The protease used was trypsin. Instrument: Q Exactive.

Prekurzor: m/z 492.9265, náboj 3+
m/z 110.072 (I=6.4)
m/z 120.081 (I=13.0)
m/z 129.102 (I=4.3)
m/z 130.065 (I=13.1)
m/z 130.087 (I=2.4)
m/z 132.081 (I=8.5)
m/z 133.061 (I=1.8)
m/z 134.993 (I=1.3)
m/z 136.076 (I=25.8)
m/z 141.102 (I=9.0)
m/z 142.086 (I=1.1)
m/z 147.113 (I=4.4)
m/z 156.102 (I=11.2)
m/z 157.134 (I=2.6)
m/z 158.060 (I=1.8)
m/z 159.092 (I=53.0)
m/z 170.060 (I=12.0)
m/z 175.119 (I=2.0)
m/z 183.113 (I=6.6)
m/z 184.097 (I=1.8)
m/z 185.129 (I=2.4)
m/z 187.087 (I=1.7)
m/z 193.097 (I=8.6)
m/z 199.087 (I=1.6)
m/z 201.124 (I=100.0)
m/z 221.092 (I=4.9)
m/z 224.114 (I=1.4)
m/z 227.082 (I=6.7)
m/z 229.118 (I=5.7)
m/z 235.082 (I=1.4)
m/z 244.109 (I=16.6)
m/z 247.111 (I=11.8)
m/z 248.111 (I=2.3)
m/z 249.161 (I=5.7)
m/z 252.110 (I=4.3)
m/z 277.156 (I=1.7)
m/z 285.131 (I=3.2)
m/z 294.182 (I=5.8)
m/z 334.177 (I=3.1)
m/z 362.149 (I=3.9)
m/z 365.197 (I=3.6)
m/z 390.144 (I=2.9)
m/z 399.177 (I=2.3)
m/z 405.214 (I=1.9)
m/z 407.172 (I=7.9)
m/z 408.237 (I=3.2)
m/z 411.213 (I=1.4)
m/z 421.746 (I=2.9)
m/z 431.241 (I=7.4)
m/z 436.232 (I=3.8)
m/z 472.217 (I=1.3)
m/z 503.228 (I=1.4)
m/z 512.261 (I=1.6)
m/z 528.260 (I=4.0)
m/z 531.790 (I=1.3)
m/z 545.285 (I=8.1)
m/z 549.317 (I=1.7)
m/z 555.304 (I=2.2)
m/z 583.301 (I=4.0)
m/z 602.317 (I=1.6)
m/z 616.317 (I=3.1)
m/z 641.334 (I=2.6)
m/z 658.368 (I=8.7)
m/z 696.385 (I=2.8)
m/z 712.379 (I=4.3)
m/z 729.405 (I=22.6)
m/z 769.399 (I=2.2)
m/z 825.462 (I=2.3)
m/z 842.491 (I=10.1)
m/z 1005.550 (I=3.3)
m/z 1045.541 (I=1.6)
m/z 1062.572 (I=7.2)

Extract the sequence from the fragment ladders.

A neutral mass of 1475.758 Da follows from the precursor at m/z 492.9265 with charge 3+.

y series from the C-terminal end, starting value H2O + H+ (19.018):
y1 147.113: +128.095 = K
y2 294.182: +147.069 = F
y3 431.241: +137.059 = H
y4 545.285: +114.044 = N
y5 658.368: +113.083 = L/I
y6 729.405: +71.037 = A
y7 842.491: +113.086 = L/I
y8 1005.550: +163.059 = Y
y9 1062.572: +57.022 = G
Last y ion to MH+: 414.19 = a gap that this step does not resolve

In the b series, reading runs from the N-terminus and begins at a proton (1.007):
b2 229.118: +228.111 = tentatively D + L/I, or E + V, or M + P, order unknown
b4 472.217: +243.099 = tentatively D + Q, or E + N, or G + W, order unknown

Given the precursor mass, the b ion at 229.118 and the y ion at 1062.572 break bonds that are 186.08 apart: W

These singly charged ions give only part of the sequence: {228.111}WGYLALNHFK. Mass does not tell L from I, so L stands for either.

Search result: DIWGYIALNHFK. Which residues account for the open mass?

DI weighs 228.111, for the gap of 228.111.
The whole peptide comes to 1475.756 Da, against 1475.758 measured.

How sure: almost certain
Matched peaks:
110.072 → H immonium
120.081 → F immonium
129.102 → y1-18
130.087 → y1-17
136.076 → Y immonium
147.113 → y1
157.134 → int IA-28
159.092 → W immonium
185.129 → int IA
193.097 → int GY-28
201.124 → a2
221.092 → int GY
224.114 → int NH-28
229.118 → b2
244.109 → int WG
252.110 → int NH
277.156 → y2-17
294.182 → y2
334.177 → int GYI
399.177 → int NHF
405.214 → int GYIA
407.172 → int WGY
421.746 → y7^2
431.241 → y3
436.232 → int ALNH
472.217 → b4
512.261 → int LNHF
528.260 → y4-17
531.790 → y9^2
545.285 → y4
616.317 → y10-17^2
658.368 → y5
712.379 → y6-17
729.405 → y6
825.462 → y7-17
842.491 → y7
1005.550 → y8
1045.541 → y9-17
1062.572 → y9